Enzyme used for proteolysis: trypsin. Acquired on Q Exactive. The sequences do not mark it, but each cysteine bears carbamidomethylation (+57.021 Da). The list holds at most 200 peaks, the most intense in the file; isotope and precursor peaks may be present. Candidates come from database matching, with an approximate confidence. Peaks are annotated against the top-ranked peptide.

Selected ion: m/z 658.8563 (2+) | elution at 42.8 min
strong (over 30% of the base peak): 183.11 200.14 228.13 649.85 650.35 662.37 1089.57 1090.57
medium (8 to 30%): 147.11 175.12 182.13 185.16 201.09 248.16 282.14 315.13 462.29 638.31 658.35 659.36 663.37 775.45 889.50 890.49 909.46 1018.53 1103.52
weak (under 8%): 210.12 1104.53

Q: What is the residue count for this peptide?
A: 12 amino acid residues.

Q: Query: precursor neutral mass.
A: 1315.698 Da, where the mass equals 2 times (m/z − 1.00728).

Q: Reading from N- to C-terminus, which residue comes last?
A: Residue: lysine (K).

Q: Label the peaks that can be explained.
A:
m/z 147.11: y1
m/z 248.16: y2
m/z 462.29: y4
m/z 662.37: y6
m/z 775.45: y7
m/z 889.50: y8
m/z 1018.53: y9
m/z 1089.57: y10
m/z 228.13: b2
m/z 210.12: b2-H2O
m/z 282.14: b3-NH3
m/z 638.31: b6-NH3
m/z 200.14: a2
m/z 649.85: precursor-H2O++
m/z 201.09: internal AE
m/z 315.13: internal AEN
m/z 650.35: precursor-H2O++ 13C
m/z 663.37: y6 13C
m/z 1090.57: y10 13C

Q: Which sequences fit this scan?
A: QVAENIAETLTK 99%

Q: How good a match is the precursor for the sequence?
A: From the calculated m/z, 658.8564, an error of -0.2 ppm follows.